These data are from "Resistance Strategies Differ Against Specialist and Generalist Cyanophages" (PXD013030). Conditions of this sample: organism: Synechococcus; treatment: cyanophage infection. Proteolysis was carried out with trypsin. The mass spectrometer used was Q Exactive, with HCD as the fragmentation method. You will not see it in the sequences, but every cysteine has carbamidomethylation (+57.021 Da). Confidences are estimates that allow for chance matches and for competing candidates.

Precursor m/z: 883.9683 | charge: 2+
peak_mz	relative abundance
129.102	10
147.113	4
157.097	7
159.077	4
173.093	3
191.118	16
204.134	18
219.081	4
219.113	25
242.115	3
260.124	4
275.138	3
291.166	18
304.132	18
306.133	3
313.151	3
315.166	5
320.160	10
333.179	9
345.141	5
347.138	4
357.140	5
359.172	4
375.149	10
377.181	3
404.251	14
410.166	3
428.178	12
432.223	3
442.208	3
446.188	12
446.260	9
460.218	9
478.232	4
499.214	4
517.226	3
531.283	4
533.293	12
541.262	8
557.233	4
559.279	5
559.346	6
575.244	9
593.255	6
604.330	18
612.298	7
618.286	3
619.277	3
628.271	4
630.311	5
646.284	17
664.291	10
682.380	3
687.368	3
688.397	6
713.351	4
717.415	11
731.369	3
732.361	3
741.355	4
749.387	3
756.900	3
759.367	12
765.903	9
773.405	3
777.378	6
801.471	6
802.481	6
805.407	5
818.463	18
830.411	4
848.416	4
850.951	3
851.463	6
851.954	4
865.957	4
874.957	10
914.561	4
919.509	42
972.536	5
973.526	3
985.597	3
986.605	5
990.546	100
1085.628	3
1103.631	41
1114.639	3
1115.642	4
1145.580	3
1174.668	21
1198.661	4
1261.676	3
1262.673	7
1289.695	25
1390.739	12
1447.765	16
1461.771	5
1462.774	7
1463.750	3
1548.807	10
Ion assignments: y1 +K 147.113; y2 +G 204.134; y3 +S 291.166; y4 +L 404.251; y5 +E 533.293; y6 +A 604.330; y7 +L 717.415; y8 +T 818.463; y9 +T 919.509; y10 +A 990.546; y11 +I 1103.631; y12 +A 1174.668; y13 +N[Deamidated] 1289.695; y14 +T 1390.739; y15 +G 1447.765; y16 +T 1548.807; b2 +FA 219.113; b3 +T 320.160; b4 +G 377.181; b5 +T 478.232; b6 +N[Deamidated] 593.255; b7 +A 664.291; b8 +I 777.378; b9 +A 848.416; y1-H2O 129.102; y10-H2O 972.536; y10-NH3 973.526; y11-H2O 1085.628; y14-NH3++ 687.368; y16-H2O++ 765.903; b4-H2O 359.172; b5-H2O 460.218; b6-H2O 575.244; b7-H2O 646.284; b8-H2O 759.367; b9-H2O 830.411; b12-H2O 1145.580; a2 191.118; a8 749.387; p-H2O++ 874.957; int. TG 159.077; int. AT 173.093; int. TGT-H2O 242.115; int. TGT 260.124; int. GTN[Deamidated]A 345.141; int. TGTN[Deamidated] 375.149
Peptide call: FATGTN[Deamidated]AIATTLAELSGK
Posterior probability: 0.99
PTMs: deamidation on N6
Theoretical neutral mass: 1765.9098 Da
Explained intensity: 69%
Bonds covered: 16 of 17